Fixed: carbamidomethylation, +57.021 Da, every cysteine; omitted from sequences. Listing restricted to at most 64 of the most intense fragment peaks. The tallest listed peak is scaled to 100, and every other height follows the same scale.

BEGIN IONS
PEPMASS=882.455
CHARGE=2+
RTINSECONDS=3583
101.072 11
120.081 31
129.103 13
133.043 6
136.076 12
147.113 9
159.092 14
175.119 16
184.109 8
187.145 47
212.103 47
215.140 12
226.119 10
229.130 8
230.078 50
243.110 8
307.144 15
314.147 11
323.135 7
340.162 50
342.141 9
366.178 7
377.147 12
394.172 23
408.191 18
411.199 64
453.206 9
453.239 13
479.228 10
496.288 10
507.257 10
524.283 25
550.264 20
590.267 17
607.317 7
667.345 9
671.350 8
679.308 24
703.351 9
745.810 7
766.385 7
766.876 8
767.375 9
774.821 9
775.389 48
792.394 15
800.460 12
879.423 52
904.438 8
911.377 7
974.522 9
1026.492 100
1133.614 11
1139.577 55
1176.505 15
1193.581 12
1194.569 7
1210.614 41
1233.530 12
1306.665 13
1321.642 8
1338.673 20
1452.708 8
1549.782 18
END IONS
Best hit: TIPNQAIFSIEAATCK (secure, 99%)
Molecular formula: C77H126N20O25S
Monoisotopic mass: 1762.8924 Da
Share of listed intensity explained: 70%
From protein: Aspartate--tRNA ligase, cytoplasmic (LOC116299569, A0A6P8IAA1)
Position in protein: 263-278
Neutral mass: 1762.895 Da
Residues the ladder does not order: T1-I2
Assignments:
- 147.113: y1
- 307.144: y2
- 408.191: y3
- 479.228: y4
- 550.264: y5
- 679.308: y6
- 792.394: y7
- 879.423: y8
- 1026.492: y9
- 1139.577: y10
- 1210.614: y11
- 1338.673: y12
- 1452.708: y13
- 1549.782: y14
- 775.389: y14^2
- 215.140: b2
- 129.103: y1-H2O
- 1193.581: y11-NH3
- 1321.642: y12-NH3
- 766.385: y14-H2O^2
- 766.876: y14-NH3^2
- 607.317: b6-H2O
- 187.145: a2
- 184.109: int(PN-CO)
- 212.103: int(PN)
- 243.110: int(NQ)
- 314.147: int(NQA)
- 340.162: int(PNQ)
- 411.199: int(PNQA)
- 524.283: int(PNQAI)
- 671.350: int(PNQAIF)
- 101.072: imm. Q
- 120.081: imm. F
- 133.043: imm. C(cam)
- 767.375: y14-NH3^2+i

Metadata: Biological source: Actinia fragacea. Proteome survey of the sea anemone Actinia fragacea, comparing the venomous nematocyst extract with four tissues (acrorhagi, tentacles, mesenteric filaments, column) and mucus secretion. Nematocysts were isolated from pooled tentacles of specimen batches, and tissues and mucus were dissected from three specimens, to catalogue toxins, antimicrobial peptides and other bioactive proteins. Conditions of this sample: extract: SDT buffer protein extract, trypsin digest. Digestion enzyme: trypsin. Instrument and fragmentation method: Q Exactive HF, HCD.